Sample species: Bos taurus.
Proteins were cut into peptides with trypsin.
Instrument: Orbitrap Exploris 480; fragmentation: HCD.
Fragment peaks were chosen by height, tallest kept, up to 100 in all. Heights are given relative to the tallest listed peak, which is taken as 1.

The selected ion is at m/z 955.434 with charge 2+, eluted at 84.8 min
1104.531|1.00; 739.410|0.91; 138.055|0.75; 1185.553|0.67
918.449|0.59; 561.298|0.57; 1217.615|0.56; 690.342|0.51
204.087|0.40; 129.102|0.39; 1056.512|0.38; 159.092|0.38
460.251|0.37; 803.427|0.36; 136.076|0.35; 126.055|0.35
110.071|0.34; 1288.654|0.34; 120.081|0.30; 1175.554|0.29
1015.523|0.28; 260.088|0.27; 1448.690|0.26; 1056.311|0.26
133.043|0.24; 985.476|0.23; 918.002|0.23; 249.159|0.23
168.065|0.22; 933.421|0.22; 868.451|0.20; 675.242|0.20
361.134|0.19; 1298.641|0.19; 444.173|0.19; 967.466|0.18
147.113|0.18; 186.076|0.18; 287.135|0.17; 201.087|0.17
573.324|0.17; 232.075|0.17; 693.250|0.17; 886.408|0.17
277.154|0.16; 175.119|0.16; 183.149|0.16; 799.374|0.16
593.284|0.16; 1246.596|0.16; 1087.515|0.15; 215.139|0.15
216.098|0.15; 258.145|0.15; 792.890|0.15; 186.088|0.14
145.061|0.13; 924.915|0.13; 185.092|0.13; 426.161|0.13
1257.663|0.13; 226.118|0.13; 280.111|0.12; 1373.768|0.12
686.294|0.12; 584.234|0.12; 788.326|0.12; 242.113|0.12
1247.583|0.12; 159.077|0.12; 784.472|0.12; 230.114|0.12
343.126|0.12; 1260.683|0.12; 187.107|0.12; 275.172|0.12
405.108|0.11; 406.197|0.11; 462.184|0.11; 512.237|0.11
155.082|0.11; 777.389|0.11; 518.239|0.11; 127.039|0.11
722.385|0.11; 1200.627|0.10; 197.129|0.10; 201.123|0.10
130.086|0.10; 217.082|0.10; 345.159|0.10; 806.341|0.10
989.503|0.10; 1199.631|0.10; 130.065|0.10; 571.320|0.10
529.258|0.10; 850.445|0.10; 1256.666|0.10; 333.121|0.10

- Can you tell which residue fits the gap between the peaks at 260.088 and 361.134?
  The gap comes to 101.046. The residue that fits is threonine (T), residue mass 101.048.

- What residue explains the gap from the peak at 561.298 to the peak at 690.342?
  The peaks are 129.044 apart, matching glutamate (E) with residue mass 129.043.

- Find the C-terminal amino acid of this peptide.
  That is lysine (K).

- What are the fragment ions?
  y9	1104.531
y8	918.449
y5	561.298
y10	1217.615
y6	690.342
y1-18	129.102
imm. W	159.092
y4	460.251
y7	803.427
y11	1288.654
b3	260.088
y12	1448.690
imm. C(cam)	133.043
b7-18	675.242
b4	361.134
b5-18	444.173
y1	147.113
int(TGQ)	287.135
b7	693.250
y9-17	1087.515
y2-17	258.145
b2	145.061
b8-18	788.326
b4-18	343.126
y2	275.172
b5	462.184
y1-17	130.086
int(C[Carbamidomethyl]AL)	345.159
b8	806.341
int(TC[Carbamidomethyl]A)	333.121

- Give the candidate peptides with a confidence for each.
  SGDTTC[Carbamidomethyl]ALWDIETGQQK
Est. probability: 99%
Competing matches: n/a

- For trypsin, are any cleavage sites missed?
  Count: 0.

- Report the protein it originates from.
  G protein subunit beta 3 (GNB3, A0AAA9ST18), residues 188 to 204.

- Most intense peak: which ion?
  m/z 1104.531 is identified as y9, representing the last 9 residues (WDIETGQQK), charge 1+.